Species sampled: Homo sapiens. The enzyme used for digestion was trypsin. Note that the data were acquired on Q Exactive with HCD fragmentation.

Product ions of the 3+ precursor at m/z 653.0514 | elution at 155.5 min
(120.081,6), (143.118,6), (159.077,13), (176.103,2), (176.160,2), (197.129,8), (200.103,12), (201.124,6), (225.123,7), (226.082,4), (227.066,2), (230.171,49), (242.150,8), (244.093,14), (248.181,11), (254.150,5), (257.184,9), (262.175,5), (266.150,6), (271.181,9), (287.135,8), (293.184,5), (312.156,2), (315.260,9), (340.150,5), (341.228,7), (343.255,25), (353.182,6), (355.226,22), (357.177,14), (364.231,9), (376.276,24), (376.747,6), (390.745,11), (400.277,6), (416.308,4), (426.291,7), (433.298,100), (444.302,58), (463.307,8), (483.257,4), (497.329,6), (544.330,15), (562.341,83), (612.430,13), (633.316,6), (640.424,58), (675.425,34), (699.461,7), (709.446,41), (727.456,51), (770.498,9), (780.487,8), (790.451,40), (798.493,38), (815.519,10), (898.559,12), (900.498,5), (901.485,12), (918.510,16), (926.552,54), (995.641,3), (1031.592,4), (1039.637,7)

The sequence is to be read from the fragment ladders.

Precursor m/z 653.0514, charge 3+, neutral mass 1956.132 Da.

We read the y series from the C-terminus, starting from water plus a proton (19.018):
y1 376.276: +357.258 = K(+229.16)
y2 433.298: +57.022 = G
y3 562.341: +129.043 = E
y4 675.425: +113.084 = L/I
y5 790.451: +115.026 = D
y6 918.510: +128.059 = Q
y7 1031.592: +113.082 = L/I
How far from the last y ion to MH+? 925.55 = a gap, not read here

b series (read from the N-terminus; start 1.007, a proton):
b1 343.255: +342.248 = L/I with the terminal +229.16
b2 444.302: +101.047 = T
b4 640.424: +196.122 = perhaps P + V (order unknown)
b5 727.456: +87.032 = S
b6 798.493: +71.037 = A
b7 926.552: +128.059 = Q
b8 1039.637: +113.085 = L/I

So far the sequence reads (tmt)-LT{196.122}SAQLQDLEGK(tmt), with masses in place of the unread parts. L is written for L/I.

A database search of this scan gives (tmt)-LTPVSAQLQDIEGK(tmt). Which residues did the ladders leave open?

196.122 = PV (calculated 196.121)
Whole peptide: calculated 1956.130 Da, measured 1956.132.

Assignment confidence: 99%
Annotated peaks: 159.077 is int. SA, 197.129 is int. PV, 200.103 is int. AQ, 230.171 is tag ion, 242.150 is int. QL, 244.093 is int. QD, 287.135 is int. SAQ, 315.260 is a1, 343.255 is b1, 357.177 is int. LQD, 376.276 is y1, 416.308 is a2, 426.291 is b2-H2O, 433.298 is y2, 444.302 is b2, 483.257 is int. PVSAQ, 544.330 is y3-H2O, 562.341 is y3, 612.430 is a4, 640.424 is b4, 675.425 is y4, 699.461 is a5, 709.446 is b5-H2O, 727.456 is b5, 770.498 is a6, 780.487 is b6-H2O, 790.451 is y5, 798.493 is b6, 898.559 is a7, 900.498 is y6-H2O, 901.485 is y6-NH3, 918.510 is y6, 926.552 is b7, 1031.592 is y7, 1039.637 is b8